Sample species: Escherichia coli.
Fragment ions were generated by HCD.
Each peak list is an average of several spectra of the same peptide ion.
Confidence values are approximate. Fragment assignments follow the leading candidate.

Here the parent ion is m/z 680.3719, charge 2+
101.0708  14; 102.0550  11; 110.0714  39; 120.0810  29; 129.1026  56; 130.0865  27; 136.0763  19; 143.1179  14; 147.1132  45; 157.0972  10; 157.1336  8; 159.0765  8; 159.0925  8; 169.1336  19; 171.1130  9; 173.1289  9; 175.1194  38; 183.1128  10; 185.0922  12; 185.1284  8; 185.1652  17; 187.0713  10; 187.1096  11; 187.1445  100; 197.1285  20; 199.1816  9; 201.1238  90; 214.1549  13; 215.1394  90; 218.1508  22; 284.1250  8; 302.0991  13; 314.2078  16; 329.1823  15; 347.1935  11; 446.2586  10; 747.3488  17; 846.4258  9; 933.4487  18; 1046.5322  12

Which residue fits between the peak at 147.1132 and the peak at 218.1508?
For a gap of 71.0376, the match is alanine (A), with residue mass 71.0371.

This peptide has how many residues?
13 amino acid residues.

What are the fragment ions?
147.1132 → y1
218.1508 → y2
347.1935 → y3
446.2586 → y4
747.3488 → y7
846.4258 → y8
933.4487 → y9
1046.5322 → y10
215.1394 → b2
314.2078 → b3
129.1026 → y1-H2O
130.0865 → y1-NH3
201.1238 → y2-NH3
329.1823 → y3-H2O
197.1285 → b2-H2O
187.1445 → a2
157.0972 → internal VG
187.1096 → internal SV
302.0991 → internal GDE
102.0550 → immonium E

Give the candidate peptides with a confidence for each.
- TLVLSVGDEVEAK: secure, 99%

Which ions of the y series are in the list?
y1, y2, y3, y4, y7, y8, y9 and y10.